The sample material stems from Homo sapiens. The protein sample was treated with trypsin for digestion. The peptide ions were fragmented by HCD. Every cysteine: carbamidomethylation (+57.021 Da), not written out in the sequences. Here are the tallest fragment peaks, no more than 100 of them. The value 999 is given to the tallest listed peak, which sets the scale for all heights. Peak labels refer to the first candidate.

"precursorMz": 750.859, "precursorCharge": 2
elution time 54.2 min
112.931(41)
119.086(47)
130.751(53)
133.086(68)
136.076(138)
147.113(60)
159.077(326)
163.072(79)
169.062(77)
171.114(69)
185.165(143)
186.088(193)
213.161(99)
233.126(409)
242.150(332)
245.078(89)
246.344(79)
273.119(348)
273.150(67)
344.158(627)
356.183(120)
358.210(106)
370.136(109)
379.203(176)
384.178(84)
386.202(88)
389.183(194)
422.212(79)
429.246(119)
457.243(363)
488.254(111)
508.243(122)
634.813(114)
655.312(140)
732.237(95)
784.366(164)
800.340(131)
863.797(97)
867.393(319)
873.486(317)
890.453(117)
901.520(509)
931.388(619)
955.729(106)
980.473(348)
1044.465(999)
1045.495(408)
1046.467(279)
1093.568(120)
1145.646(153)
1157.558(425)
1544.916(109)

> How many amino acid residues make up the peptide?
Length: 13 residues.

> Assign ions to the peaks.
147.113 = y1, 379.203 = y3, 508.243 = y4, 655.312 = y5, 784.366 = y6, 931.388 = y7, 1044.465 = y8, 1157.558 = y9, 159.077 = b2, 344.158 = b4, 457.243 = b5, 867.393 = y7-CH4SO, 980.473 = y8-CH4SO, 1093.568 = y9-CH4SO, 429.246 = a5, 273.119 = internal SGQ, 386.202 = internal SGQI

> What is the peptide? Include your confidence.
1. ASGQILM(+15.99)EFETMK | 99%

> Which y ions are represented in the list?
y1, y3, y4, y5, y6, y7, y8 and y9.